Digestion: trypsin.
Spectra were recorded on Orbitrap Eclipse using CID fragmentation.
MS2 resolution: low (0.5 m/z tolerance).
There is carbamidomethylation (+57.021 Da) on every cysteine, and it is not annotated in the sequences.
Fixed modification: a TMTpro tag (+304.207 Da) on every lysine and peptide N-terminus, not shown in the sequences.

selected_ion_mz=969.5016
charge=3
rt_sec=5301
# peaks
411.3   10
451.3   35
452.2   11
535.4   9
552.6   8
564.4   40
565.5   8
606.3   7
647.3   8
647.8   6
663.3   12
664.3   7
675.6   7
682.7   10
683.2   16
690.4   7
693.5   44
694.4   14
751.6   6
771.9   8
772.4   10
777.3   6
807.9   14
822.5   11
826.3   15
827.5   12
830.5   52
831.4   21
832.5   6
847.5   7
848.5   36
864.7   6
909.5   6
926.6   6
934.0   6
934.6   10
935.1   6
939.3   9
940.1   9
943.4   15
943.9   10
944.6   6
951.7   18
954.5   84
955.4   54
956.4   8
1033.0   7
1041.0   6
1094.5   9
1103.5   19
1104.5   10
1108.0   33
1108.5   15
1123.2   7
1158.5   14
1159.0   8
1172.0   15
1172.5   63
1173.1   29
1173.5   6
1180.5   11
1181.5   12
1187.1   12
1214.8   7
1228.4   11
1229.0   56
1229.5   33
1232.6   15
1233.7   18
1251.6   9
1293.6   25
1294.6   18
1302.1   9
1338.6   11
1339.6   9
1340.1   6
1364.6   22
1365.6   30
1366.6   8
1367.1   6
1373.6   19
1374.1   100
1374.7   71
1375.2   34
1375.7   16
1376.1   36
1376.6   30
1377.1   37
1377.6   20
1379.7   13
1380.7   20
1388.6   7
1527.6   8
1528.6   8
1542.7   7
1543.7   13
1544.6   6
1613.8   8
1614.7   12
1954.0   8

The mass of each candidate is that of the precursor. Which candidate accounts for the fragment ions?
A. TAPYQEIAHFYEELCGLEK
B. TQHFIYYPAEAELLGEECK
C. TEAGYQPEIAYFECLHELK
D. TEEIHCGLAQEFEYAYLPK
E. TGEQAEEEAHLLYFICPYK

C
Totals of matched b and y ions: 6 for A, 8 for B, 29 for C, 9 for D and 9 for E.

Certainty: very high, 99%
Annotation: {"y1": 451.3, "y1 isotope": 452.2, "b2": 535.4, "y6^2": 552.6, "y2": 564.4, "y2 isotope": 565.5, "b3": 606.3, "b9^2": 647.3, "b4": 663.3, "b10^2": 683.2, "y8^2": 690.4, "y3": 693.5, "y3 isotope": 694.4, "y9^2": 772.4, "y10^2": 807.9, "b5": 826.3, "y4": 830.5, "y4 isotope": 831.4, "y5-17": 926.6, "y5": 943.4, "b6": 954.5, "b6 isotope": 955.4, "y14^2": 1041.0, "y6": 1103.5, "y6 isotope": 1104.5, "b16^2": 1108.0, "b17^2": 1172.5, "b8": 1180.5, "y17^2": 1187.1, "b18^2": 1229.0, "y7": 1232.6, "y18^2": 1251.6, "b9": 1293.6, "b9 isotope": 1294.6, "b10": 1364.6, "y8": 1379.7, "b11": 1527.6, "b11 isotope": 1528.6, "y9": 1542.7, "y10": 1613.8}